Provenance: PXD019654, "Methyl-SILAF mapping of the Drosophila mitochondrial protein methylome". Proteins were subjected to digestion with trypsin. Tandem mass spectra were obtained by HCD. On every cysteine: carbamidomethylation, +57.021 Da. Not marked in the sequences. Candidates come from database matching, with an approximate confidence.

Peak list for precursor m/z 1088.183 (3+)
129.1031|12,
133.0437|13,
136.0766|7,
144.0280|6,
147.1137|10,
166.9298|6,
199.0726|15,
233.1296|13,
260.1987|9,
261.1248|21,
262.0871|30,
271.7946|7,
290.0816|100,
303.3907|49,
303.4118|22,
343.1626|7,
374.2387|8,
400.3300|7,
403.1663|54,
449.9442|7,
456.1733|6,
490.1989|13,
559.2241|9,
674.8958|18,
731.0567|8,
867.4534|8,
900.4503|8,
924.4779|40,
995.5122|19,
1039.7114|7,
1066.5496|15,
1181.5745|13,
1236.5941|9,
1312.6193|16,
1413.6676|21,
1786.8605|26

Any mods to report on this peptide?
No, none to report.

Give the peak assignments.
129.1031: y1-H2O, 133.0437: a1, 136.0766: Imm-Y, 147.1137: y1, 233.1296: PY-CO internal, 260.1987: y2, 261.1248: PY internal, 262.0871: a2, 290.0816: b2, 343.1626: DIN internal, 374.2387: y3, 403.1663: b3, 490.1989: b4, 559.2241: b5-H2O, 867.4534: y7, 924.4779: y8, 995.5122: y9, 1066.5496: y10, 1181.5745: y11, 1312.6193: y12, 1413.6676: y13, 1786.8605: y16

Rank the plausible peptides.
1) CELSSSQQTDINLPYLTMDAAGPQHMNLK [very strong, 99%]

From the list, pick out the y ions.
y1, y2, y3, y7, y8, y9, y10, y11, y12, y13 and y16.

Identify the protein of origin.
Heat shock 70 kDa protein cognate 5 (Hsc70-5, P29845), residues 317 to 345.